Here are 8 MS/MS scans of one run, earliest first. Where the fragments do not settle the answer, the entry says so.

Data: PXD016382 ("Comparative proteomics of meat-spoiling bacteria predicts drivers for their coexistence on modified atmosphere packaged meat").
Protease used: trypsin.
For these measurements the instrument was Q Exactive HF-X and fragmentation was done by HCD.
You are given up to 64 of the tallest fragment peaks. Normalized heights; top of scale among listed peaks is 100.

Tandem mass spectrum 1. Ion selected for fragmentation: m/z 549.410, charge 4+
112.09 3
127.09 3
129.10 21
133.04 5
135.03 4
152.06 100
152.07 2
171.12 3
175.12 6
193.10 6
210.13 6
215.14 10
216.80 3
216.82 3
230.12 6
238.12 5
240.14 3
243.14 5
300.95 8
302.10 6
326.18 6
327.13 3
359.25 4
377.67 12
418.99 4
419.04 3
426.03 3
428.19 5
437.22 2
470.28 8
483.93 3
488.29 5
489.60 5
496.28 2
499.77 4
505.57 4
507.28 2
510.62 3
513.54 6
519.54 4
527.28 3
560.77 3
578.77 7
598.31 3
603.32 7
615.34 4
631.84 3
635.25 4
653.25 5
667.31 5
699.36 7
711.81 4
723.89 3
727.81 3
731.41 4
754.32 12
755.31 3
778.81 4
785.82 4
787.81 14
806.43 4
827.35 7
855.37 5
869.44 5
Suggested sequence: no confident match
Neutral mass: 2193.611 Da

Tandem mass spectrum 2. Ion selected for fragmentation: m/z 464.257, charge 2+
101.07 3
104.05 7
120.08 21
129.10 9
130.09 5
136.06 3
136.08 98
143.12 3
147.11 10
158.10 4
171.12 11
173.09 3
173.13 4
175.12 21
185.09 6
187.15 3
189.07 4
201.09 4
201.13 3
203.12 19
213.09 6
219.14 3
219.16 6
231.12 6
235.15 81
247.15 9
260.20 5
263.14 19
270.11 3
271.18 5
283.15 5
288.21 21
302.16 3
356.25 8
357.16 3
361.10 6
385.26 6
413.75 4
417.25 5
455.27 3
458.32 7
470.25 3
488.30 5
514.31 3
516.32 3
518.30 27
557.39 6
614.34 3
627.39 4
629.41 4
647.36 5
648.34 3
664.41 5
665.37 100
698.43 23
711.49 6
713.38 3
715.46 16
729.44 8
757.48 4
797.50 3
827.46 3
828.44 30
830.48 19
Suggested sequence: VYFTELR (98%)
Mods: none
Neutral mass: 926.499 Da
Peak assignments: imm F (120.08); imm Y (136.08); y1 (175.12); a2 (235.15); b2 (263.14); y2-NH3 (271.18); y2 (288.21); y3 (417.25); y4 (518.30); y5-H2O (647.36); y5-NH3 (648.34); y5 (665.37); y6 (828.44)

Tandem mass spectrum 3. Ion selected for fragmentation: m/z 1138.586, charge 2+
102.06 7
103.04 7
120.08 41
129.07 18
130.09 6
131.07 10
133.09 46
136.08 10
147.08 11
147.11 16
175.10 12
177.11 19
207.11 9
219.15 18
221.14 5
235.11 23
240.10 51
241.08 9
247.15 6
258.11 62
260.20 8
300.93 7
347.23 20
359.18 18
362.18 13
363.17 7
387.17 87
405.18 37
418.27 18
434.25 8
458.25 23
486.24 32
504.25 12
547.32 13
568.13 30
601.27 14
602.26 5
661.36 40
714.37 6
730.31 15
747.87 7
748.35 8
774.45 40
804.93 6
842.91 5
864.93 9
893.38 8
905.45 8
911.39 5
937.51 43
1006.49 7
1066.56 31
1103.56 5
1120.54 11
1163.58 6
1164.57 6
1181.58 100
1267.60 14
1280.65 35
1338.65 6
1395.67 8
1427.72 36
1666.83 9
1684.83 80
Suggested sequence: no peptide assigned
Neutral mass: 2275.157 Da

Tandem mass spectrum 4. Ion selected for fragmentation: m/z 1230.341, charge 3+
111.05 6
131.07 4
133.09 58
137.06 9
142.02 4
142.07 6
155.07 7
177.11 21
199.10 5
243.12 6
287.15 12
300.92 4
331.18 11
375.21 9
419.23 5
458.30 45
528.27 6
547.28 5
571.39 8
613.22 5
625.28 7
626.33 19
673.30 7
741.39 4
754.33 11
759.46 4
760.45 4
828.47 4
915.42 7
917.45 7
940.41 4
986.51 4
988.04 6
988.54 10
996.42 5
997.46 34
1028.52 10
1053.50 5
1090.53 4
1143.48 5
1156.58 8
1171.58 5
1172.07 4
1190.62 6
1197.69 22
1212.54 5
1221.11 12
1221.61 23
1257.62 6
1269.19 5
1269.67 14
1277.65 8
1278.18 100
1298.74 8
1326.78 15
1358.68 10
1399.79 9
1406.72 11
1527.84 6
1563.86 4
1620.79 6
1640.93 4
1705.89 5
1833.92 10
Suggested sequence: no reliable match
Neutral mass: 3688.001 Da

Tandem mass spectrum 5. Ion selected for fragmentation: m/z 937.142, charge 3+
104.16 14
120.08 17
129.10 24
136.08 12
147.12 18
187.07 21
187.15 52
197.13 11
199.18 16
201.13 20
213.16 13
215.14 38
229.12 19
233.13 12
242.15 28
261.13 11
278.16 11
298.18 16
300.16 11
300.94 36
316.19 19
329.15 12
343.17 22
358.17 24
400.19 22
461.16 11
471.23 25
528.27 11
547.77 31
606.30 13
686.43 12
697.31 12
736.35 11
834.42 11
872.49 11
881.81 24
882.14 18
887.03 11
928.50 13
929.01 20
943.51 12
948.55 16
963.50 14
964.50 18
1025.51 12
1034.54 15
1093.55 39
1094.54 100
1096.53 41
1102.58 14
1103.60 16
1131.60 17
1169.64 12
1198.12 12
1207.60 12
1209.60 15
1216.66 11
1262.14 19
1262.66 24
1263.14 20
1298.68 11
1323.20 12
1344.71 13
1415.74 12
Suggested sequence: not identified
Neutral mass: 2808.404 Da

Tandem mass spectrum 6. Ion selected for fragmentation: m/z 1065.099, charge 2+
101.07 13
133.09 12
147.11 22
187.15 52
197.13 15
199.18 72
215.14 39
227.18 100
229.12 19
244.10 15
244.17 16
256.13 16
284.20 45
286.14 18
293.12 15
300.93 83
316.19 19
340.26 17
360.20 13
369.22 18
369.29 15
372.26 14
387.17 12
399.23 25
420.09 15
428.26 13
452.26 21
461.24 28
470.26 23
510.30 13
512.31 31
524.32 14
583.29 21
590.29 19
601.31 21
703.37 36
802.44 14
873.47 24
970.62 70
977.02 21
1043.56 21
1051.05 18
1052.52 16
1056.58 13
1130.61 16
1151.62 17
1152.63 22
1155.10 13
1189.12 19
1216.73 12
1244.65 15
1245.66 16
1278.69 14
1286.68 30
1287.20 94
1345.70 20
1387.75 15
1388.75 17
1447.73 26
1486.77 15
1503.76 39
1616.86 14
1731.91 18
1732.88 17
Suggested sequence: not identified
Neutral mass: 2128.183 Da

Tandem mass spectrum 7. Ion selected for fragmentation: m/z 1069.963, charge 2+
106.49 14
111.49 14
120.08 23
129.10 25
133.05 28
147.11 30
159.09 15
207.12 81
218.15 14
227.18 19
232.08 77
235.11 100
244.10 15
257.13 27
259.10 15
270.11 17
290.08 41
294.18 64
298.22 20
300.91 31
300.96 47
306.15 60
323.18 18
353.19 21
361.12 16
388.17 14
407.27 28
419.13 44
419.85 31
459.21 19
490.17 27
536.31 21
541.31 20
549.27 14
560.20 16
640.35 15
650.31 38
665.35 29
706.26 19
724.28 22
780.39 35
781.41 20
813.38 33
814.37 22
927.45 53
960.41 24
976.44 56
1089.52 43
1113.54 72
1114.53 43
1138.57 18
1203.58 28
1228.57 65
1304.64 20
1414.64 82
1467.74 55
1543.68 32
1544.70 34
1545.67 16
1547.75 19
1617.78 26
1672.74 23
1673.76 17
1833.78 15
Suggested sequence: no peptide assigned
Neutral mass: 2137.911 Da

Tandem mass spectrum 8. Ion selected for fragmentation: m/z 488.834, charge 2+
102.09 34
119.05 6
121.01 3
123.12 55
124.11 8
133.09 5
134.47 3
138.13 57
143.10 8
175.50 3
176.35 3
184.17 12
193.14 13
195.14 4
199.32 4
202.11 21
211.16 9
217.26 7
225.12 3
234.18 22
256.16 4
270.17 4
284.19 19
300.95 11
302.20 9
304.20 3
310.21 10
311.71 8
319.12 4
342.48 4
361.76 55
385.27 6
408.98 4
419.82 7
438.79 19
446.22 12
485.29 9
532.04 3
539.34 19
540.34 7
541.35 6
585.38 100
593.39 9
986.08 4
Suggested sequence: no reliable match
Neutral mass: 975.653 Da